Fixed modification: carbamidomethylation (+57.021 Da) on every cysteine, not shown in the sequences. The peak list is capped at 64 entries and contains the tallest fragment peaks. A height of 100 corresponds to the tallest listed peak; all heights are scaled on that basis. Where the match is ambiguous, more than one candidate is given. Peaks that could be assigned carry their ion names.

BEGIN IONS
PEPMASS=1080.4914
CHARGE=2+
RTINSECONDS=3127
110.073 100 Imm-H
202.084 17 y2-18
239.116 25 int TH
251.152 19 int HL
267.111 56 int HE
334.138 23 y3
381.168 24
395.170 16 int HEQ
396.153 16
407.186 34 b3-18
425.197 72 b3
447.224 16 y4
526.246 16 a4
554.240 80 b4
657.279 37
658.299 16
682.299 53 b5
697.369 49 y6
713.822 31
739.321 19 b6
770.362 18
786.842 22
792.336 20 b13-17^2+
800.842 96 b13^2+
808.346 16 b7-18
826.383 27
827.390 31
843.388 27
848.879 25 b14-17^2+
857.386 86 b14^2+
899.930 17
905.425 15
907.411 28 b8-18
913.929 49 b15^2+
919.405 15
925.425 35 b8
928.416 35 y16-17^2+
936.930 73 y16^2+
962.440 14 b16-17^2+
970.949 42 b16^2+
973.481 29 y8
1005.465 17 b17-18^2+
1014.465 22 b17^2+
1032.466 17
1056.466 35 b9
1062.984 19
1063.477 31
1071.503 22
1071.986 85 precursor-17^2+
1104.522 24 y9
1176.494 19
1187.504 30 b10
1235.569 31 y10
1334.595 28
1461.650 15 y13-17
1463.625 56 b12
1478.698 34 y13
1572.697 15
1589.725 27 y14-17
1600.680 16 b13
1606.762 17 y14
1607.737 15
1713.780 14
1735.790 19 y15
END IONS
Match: WTHEQGSVMMFEHLINSN
Certainty: 98%
Modified residues: none
Molecular formula: C94H138N26O29S2
Theoretical neutral mass: 2158.9564 Da
Error: +5.5 ppm
Neutral mass: 2158.968 Da
Residues whose order the peaks leave open: W1-T2, S7-V8, F11-E12

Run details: The specimen is from Homo sapiens. Fragmentation technique: HCD.